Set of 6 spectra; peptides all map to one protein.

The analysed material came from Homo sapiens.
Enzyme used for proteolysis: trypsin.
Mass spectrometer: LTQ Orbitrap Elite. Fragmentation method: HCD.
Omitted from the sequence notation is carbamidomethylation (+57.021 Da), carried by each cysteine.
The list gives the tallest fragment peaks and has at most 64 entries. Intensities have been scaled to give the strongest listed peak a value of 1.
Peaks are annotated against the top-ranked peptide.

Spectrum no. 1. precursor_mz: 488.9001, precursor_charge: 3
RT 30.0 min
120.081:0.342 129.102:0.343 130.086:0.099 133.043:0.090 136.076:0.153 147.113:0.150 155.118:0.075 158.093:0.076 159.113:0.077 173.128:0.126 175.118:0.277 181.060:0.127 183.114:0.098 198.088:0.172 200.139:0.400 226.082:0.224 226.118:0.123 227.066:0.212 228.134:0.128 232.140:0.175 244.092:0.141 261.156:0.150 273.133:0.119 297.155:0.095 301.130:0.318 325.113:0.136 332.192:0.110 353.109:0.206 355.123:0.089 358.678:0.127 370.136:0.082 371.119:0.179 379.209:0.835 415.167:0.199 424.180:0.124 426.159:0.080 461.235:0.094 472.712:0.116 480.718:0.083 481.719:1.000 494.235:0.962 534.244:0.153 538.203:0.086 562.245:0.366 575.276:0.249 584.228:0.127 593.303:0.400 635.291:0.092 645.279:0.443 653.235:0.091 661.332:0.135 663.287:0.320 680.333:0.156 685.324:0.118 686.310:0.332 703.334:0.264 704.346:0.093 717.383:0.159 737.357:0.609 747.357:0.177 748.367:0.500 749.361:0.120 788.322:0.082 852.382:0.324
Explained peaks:
120.081 F immonium
129.102 y1-H2O
130.086 y1-NH3
136.076 Y immonium
147.113 y1
261.156 y2
273.133 a2
301.130 b2
332.192 y3
415.167 b4
461.235 y4
534.244 a5
562.245 b5
575.276 y5
635.291 a6
645.279 b6-H2O
663.287 b6
685.324 y6-H2O
686.310 y6-NH3
703.334 y6
Suggested sequence: HYGGFTVQNEANK
ID confidence: confident, 99%
Close rivals: nothing close

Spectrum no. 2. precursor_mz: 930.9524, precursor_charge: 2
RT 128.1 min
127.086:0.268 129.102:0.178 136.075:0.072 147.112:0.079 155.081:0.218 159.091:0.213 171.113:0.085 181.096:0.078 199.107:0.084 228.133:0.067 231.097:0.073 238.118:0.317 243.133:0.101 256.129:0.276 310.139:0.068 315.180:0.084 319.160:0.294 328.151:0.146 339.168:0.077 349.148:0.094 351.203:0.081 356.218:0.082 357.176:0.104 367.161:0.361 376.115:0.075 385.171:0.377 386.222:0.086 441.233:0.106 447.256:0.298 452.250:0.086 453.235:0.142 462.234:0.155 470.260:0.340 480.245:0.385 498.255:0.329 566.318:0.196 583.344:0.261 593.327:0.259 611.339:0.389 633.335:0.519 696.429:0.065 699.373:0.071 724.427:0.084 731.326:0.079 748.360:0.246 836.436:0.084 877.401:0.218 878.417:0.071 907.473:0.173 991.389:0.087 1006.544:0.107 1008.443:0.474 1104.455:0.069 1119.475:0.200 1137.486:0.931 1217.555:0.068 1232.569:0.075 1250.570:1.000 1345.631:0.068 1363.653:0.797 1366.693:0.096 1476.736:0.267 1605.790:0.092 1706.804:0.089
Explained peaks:
127.086 a2
129.102 y1-H2O
147.112 y1
155.081 b2
159.091 W immonium
171.113 internal-PT-CO
181.096 internal-PT-H2O
199.107 internal-PT
228.133 a3
231.097 internal-TE
238.118 b3-H2O
243.133 internal-EL
256.129 b3
310.139 internal-PTE-H2O
315.180 internal-WK
319.160 y3
328.151 internal-PTE
356.218 internal-ELL
357.176 a4
367.161 b4-H2O
376.115 internal-MED
385.171 b4
441.233 internal-PTEL
447.256 y4
470.260 a5
480.245 b5-H2O
498.255 b5
583.344 a6
593.327 b6-H2O
611.339 b6
633.335 y5
696.429 a7
724.427 b7
748.360 y6
877.401 y7
1008.443 y8
1119.475 y9-H2O
1137.486 y9
1232.569 y10-H2O
1250.570 y10
1345.631 y11-H2O
1363.653 y11
1476.736 y12
1605.790 y13
Suggested sequence: GPTELLIEMEDWKGDK
ID confidence: confident, 99%
Close rivals: nothing close

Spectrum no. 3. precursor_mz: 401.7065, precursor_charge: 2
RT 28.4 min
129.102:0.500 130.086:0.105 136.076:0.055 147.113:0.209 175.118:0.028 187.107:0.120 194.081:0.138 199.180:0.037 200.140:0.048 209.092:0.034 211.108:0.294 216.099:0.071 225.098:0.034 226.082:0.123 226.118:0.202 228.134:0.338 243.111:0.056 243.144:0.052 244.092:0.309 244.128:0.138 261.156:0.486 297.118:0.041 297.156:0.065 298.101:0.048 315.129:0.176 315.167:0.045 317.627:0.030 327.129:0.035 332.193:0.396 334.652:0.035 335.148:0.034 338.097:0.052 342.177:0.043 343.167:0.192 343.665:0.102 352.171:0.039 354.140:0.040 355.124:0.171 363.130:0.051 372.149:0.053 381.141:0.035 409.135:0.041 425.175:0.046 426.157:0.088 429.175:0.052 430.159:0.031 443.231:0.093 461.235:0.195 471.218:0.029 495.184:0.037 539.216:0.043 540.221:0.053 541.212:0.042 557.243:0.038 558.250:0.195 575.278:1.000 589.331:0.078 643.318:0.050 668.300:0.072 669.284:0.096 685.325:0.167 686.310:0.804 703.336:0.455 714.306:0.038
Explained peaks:
129.102 y1-H2O
130.086 y1-NH3
147.113 y1
200.140 a2
211.108 b2-NH3
216.099 internal-NE-CO
226.082 internal-NE-H2O
228.134 b2
243.144 y2-H2O
244.092 internal-NE
244.128 y2-NH3
261.156 y2
297.118 internal-NEA-H2O
315.129 internal-NEA
315.167 y3-NH3
332.193 y3
342.177 b3
343.167 y6-H2O^2
352.171 y6^2
354.140 internal-QNE-H2O
372.149 internal-QNE
429.175 internal-NEAN
461.235 y4
471.218 b4
558.250 y5-NH3
575.278 y5
685.325 y6-H2O
686.310 y6-NH3
703.336 y6
Suggested sequence: VQNEANK
ID confidence: confident, 99%
Close rivals: nothing close

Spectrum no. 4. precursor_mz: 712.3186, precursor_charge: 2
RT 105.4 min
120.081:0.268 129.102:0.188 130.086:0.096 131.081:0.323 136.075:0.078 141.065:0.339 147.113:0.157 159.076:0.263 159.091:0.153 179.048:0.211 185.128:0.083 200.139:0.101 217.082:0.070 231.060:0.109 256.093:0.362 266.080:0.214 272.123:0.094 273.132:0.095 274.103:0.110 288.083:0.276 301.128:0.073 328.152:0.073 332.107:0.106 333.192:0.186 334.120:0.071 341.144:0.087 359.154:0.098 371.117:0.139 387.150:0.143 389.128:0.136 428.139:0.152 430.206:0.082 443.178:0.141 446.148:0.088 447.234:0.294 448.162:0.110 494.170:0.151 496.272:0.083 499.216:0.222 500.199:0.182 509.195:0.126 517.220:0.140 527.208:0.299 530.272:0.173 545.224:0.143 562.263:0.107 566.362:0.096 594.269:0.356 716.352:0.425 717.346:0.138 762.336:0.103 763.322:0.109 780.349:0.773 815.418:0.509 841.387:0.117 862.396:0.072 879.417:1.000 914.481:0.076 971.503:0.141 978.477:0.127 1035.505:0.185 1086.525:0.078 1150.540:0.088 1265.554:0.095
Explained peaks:
129.102 y1-H2O
130.086 y1-NH3
131.081 a2
141.065 b2-H2O
147.113 y1
159.076 b2
159.091 W immonium
217.082 internal-TD
231.060 internal-DD
256.093 b3-H2O
272.123 internal-DGV
273.132 internal-NW-CO
274.103 b3
288.083 internal-DDG
301.128 internal-NW
332.107 internal-TDD
333.192 y2
334.120 internal-WM[Oxidation]
371.117 b4-H2O
387.150 internal-DDGV
389.128 b4
428.139 b5-H2O
430.206 y3-NH3
446.148 b5
447.234 y3
448.162 internal-WM[Oxidation]N
517.220 a6
527.208 b6-H2O
530.272 y4-CH4SO
545.224 b6
594.269 y4
716.352 y5-CH4SO
763.322 y5-NH3
780.349 y5
815.418 y6-CH4SO
862.396 y6-NH3
879.417 y6
914.481 y7-CH4SO
971.503 y8-CH4SO
978.477 y7
1035.505 y8
1150.540 y9
1265.554 y10
Suggested sequence: GTDDGVVWM[Oxidation]NWK
ID confidence: confident, 98%
Close rivals: nothing close

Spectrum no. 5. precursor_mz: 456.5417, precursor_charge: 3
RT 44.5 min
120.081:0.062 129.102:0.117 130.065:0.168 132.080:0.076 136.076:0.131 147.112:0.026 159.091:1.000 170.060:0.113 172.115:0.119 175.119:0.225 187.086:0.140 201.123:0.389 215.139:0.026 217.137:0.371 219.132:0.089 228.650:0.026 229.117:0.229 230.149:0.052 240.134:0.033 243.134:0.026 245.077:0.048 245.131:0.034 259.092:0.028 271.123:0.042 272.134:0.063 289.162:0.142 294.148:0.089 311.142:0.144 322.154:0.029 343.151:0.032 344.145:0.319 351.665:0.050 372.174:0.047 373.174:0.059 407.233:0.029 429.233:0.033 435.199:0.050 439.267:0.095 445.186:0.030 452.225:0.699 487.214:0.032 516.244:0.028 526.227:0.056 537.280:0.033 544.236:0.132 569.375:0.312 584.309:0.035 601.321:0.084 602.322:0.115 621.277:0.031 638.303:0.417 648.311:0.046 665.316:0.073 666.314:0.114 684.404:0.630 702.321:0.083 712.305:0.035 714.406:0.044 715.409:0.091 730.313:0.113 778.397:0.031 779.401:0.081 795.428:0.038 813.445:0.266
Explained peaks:
136.076 Y immonium
159.091 W immonium
175.119 y1
187.086 b3^2
230.149 a2
240.134 b2-H2O
245.077 internal-ED
272.134 y2-NH3
289.162 y2
311.142 y4-NH3^2
373.174 b3
435.199 y3-NH3
452.225 y3
487.214 b5
516.244 a6
526.227 b6-H2O
544.236 b6
621.277 y4-NH3
638.303 y4
702.321 a7
712.305 b7-H2O
730.313 b7
Suggested sequence: KEDGGGWWYNR
ID confidence: confident, 99%
Close rivals: nothing close

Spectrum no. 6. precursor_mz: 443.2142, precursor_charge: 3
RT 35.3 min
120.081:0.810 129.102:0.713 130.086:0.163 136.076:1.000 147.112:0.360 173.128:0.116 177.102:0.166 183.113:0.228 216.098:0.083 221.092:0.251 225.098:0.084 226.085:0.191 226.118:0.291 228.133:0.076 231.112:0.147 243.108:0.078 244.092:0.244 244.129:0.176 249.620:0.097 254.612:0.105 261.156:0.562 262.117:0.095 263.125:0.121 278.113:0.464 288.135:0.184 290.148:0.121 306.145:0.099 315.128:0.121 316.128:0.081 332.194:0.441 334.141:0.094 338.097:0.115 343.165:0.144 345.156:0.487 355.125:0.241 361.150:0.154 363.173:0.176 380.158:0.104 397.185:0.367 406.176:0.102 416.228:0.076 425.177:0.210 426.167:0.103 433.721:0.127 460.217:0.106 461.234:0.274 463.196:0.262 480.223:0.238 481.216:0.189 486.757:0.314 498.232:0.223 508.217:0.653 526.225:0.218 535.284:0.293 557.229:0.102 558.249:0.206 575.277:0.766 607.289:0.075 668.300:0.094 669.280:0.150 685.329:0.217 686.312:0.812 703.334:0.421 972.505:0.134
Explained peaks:
120.081 F immonium
129.102 y1-H2O
130.086 y1-NH3
136.076 Y immonium
147.112 y1
216.098 internal-NE-CO
221.092 b2
228.133 internal-VQ
243.108 internal-QN
244.092 internal-NE
244.129 y2-NH3
261.156 y2
262.117 internal-GGF
278.113 b3
288.135 internal-GFT-H2O
306.145 internal-GFT
315.128 internal-NEA
332.194 y3
343.165 y6-H2O^2
397.185 a4
425.177 b4
461.234 y4
498.232 a5
508.217 b5-H2O
526.225 b5
558.249 y5-NH3
575.277 y5
607.289 b6-H2O
685.329 y6-H2O
686.312 y6-NH3
703.334 y6
Suggested sequence: YGGFTVQNEANK
ID confidence: confident, 99%
Close rivals: nothing close

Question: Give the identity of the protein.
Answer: Fibrinogen beta chain (FGB, P02675).

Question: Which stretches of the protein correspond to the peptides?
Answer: GPTELLIEMEDWKGDK (336-351), HYGGFTVQNEANK (355-367), YGGFTVQNEANK (356-367), VQNEANK (361-367), KEDGGGWWYNR (426-436), GTDDGVVWMNWK (460-471).

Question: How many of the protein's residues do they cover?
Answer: They cover 11% of the protein, 52 of its 491 residues.